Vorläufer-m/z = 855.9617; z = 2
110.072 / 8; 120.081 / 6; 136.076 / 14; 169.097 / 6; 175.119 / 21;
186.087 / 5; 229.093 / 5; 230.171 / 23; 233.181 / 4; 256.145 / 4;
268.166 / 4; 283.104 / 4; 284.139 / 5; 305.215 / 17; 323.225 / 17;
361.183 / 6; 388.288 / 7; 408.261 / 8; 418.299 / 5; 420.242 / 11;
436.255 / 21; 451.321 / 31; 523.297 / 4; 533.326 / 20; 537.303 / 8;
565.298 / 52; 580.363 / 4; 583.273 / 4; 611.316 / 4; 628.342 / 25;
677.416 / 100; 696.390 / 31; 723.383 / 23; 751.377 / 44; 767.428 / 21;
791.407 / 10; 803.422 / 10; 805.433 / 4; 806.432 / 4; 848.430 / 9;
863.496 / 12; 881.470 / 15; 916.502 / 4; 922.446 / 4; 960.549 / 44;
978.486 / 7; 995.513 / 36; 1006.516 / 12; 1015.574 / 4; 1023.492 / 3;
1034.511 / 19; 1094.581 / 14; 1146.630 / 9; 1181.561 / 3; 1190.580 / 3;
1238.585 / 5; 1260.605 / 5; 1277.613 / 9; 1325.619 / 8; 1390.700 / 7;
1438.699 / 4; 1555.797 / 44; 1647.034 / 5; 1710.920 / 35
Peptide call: [+304.2071]-MEWPWPEK[+304.2071]
Match confidence: confident
Modified residues: a TMTpro tag on the N-terminus and a TMTpro tag on K8; Elemental formula: C69[13C]14H121N13[15N]4O19S; Calculated monoisotopic mass: 1709.9096 Da; Neutral mass: 1709.909 Da; Specificity: one end was not made by the enzyme
Identified fragments: int. WP-28 (256.145), int. WP (284.139), cleaved tag (305.215), a(1) (408.261), b(1) (436.255), y(1) (451.321), a(2) (537.303), b(2) (565.298), y(2) (580.363), y(3) (677.416), a(3) (723.383), b(3) (751.377), b(4) (848.430), y(4) (863.496), y(5) (960.549), a(5) (1006.516), b(5) (1034.511), y(6) (1146.630), b(7) (1260.605), parent (1710.920)

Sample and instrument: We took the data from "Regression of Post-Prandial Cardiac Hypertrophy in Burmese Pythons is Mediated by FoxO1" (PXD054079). Sample organism: Python bivittatus. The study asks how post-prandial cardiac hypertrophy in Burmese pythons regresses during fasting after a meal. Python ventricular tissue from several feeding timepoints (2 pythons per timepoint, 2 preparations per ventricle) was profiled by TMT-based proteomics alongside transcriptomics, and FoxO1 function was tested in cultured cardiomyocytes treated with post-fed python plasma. Sample conditions: material: heart ventricle tissue; mixed: pooled feeding timepoints (TMT multiplex). The digest was prepared with trypsin. Acquired on Q Exactive HF-X. Multiply charged fragments may be listed at their singly charged m/z, since the data were charge-deconvoluted.